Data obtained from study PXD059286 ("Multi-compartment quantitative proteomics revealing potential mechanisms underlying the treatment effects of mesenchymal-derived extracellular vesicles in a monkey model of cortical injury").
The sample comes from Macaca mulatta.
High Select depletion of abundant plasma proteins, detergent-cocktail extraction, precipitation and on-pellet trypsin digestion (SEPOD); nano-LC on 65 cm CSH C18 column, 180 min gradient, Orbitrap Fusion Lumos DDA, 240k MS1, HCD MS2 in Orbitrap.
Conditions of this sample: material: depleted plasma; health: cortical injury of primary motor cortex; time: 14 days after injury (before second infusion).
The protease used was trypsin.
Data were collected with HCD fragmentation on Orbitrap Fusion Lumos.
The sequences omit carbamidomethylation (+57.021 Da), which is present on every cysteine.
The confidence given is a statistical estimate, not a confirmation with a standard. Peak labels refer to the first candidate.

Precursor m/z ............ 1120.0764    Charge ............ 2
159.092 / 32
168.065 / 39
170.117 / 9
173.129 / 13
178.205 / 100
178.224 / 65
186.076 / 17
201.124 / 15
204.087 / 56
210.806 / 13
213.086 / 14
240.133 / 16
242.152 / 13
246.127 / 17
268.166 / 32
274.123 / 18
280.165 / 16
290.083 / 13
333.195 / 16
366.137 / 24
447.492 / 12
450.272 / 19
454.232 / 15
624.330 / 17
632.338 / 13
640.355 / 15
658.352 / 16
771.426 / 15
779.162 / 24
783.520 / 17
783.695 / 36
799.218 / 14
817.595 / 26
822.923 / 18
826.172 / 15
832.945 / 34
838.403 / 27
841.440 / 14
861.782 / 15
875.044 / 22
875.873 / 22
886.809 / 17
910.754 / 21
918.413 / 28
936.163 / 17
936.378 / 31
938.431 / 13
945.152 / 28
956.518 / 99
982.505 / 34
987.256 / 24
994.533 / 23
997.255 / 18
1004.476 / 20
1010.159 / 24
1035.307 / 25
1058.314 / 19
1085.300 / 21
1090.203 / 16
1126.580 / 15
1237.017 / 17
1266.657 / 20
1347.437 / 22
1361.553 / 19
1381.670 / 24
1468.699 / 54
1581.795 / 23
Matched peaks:
- 956.518: y9
- 1468.699: y13
- 159.092: imm. W
- 268.166: b3-18
- 1381.670: y12
- 1581.795: y14
- 1266.657: y11
- 333.195: y2
- 658.352: b6
- 454.232: internal-PGAVE
- 640.355: b6-18
- 841.440: y8-18
- 632.338: y5
Assignment: ATLVCLISDFYPGAVEVAWK - fairly confident
Modifications: only the fixed ones | Chemical formula: C105H159N23O29S | Monoisotopic mass: 2238.1395 Da | Share of listed intensity explained: 23% | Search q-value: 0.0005